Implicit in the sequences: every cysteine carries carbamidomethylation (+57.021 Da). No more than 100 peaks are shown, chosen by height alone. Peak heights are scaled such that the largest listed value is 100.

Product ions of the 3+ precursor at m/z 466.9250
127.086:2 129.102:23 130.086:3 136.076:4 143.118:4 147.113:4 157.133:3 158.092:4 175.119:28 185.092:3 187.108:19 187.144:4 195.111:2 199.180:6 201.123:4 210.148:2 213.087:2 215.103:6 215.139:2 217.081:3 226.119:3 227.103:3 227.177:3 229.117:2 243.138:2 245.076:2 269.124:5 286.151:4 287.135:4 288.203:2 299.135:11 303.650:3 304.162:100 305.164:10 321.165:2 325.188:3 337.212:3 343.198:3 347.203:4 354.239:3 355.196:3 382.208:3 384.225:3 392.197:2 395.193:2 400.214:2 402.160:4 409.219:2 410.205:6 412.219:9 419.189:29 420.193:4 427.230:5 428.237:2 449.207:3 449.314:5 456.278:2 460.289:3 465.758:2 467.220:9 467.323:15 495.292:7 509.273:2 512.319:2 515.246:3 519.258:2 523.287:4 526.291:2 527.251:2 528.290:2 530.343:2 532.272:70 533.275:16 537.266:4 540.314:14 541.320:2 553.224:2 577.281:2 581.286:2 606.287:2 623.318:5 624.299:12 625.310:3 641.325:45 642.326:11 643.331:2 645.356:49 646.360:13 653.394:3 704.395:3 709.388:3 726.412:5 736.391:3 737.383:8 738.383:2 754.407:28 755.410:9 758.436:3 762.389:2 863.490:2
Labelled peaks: [(175.119, "y1"), (304.162, "y2"), (419.189, "y3"), (532.272, "y4"), (645.356, "y5"), (758.436, "y6"), (215.103, "b2"), (343.198, "b3"), (641.325, "b6"), (321.165, "b6 2+"), (754.407, "b7"), (158.092, "y1-NH3"), (286.151, "y2-H2O"), (287.135, "y2-NH3"), (402.160, "y3-NH3"), (515.246, "y4-NH3"), (325.188, "b3-H2O"), (509.273, "b5-H2O"), (623.318, "b6-H2O"), (624.299, "b6-NH3"), (737.383, "b7-NH3"), (187.108, "a2"), (726.412, "a7"), (185.092, "int(PS)"), (199.180, "int(IL-CO)"), (201.123, "int(LD-CO)"), (217.081, "int(DE-CO)"), (227.177, "int(IL)"), (229.117, "int(LD)"), (245.076, "int(DE)"), (299.135, "int(PSN)"), (412.219, "int(PSNI)"), (427.230, "int(KPSN)"), (305.164, "y2 13C"), (420.193, "y3 13C"), (428.237, "int(KPSN) 13C"), (533.275, "y4 13C"), (642.326, "b6 13C"), (643.331, "b6 13C2"), (646.360, "y5 13C"), (738.383, "b7-NH3 13C"), (755.410, "b7 13C")]
Putative peptide: DVKPSNILLDER (0.99)
Calculated mass: 1397.7514 Da; Mass error: +1.2 ppm; Backbone bonds with an ion: 8 of 11; Precursor neutral mass: 1397.753 Da

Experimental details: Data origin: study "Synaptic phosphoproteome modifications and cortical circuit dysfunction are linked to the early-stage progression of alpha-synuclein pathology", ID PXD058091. Sample: Mus musculus. Recorded for this sample: strain: C57; material: sensorimotor cortex homogenate; treatment: alpha-synuclein preformed fibrils; time: 3 months post-injection; extract: phosphopeptide enrichment (PolyMAC). Protease for the digest: trypsin. Peptides were fragmented with HCD and the spectra were recorded on Orbitrap Fusion Lumos.